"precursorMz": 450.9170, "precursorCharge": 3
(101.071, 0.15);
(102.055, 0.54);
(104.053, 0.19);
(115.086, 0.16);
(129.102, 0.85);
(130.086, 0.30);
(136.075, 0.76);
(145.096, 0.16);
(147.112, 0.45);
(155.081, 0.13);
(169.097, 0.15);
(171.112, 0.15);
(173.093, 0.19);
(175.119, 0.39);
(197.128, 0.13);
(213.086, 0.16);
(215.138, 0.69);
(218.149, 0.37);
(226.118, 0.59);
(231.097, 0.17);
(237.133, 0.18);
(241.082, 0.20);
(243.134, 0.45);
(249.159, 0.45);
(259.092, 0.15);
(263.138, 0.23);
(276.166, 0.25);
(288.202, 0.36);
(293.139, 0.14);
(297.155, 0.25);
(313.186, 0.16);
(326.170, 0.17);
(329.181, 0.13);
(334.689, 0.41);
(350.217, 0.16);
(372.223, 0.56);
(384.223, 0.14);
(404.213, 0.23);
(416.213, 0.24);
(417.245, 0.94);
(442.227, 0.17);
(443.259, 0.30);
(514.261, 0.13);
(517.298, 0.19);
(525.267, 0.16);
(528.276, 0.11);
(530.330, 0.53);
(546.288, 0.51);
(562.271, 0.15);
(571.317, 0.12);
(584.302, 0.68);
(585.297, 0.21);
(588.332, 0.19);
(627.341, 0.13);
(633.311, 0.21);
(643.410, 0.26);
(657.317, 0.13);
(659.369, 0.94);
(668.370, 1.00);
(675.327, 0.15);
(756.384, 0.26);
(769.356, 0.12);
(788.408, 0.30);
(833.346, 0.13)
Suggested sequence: SKAEPAVPQAPQK
ID confidence: confident, 99%
Modifications: none | Elemental formula: C59H99N17O19 | Calculated mass: 1349.7303 Da | Precursor mass error: -0.8 ppm | Share of listed intensity explained: 31% | Bonds covered: 7 of 12 | Measured neutral mass: 1349.729 Da | Residues whose order the peaks leave open: S1-E4, P5-A6, P11-Q12
Peaks accounted for:
101.071  imm. Q
102.055  imm. E
129.102  y1-H2O
130.086  y1-NH3
147.112  y1
297.155  internal PQA
329.181  internal KAE
334.689  y6++
372.223  y3
384.223  y7++
416.213  b4
443.259  y4
571.317  y5
584.302  b6
668.370  y6

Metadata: Species in the dataset: Macaca mulatta and Rattus norvegicus. Sample conditions: material: dorsolateral prefrontal cortex; time: 7 years of age; age group: young; extract: heat-stable fraction, total lysate (unenriched). The digest was prepared with trypsin. The instrument in this experiment was Q Exactive.